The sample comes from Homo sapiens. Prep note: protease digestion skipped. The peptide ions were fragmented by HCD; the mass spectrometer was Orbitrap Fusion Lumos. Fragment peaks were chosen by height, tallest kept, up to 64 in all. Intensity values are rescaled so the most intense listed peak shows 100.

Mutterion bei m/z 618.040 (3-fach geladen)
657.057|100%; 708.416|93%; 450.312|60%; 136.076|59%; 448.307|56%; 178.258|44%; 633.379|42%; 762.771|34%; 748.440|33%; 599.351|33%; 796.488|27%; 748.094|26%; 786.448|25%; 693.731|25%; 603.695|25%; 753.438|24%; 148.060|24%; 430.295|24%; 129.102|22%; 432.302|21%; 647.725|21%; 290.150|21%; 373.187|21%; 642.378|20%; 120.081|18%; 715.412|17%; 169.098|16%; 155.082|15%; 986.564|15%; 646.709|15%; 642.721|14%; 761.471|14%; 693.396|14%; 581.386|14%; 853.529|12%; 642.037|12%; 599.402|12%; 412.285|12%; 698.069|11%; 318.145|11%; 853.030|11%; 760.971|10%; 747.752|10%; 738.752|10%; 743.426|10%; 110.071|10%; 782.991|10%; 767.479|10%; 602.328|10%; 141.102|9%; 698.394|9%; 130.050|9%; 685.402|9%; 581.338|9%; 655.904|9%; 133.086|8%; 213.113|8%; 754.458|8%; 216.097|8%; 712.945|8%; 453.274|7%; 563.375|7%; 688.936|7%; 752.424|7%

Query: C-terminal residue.
Glutamate, written E.

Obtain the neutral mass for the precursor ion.
The value is 1851.098 Da, the product of (m/z − 1.00728) and 3.

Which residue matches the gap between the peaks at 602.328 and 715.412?
That is a gap of 113.084, so it matches leucine or isoleucine (L/I) (residue mass 113.084).

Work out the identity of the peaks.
[(120.081, "Imm-F"), (130.050, "y(1)-H2O"), (141.102, "a(2)"), (148.060, "y(1)"), (169.098, "b(2)"), (602.328, "y(5)"), (715.412, "y(6)"), (760.971, "b(14)++"), (761.471, "b(14)++ M+1"), (767.479, "b(7)"), (786.448, "y(7)"), (796.488, "b(15)++"), (853.030, "b(16)++"), (853.529, "b(16)++ M+1"), (986.564, "y(9)")]

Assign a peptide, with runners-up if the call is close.
APLPKFLVSLALRNALE (0.99)

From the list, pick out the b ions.
b2, b7, b14, b15 and b16.

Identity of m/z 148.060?
You are looking at y(1) at m/z 148.060, which corresponds to the last residue (E), charge 1+.

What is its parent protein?
Apolipoprotein F (APOF, Q13790), residues 80 to 96.

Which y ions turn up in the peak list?
y1, y5, y6, y7 and y9.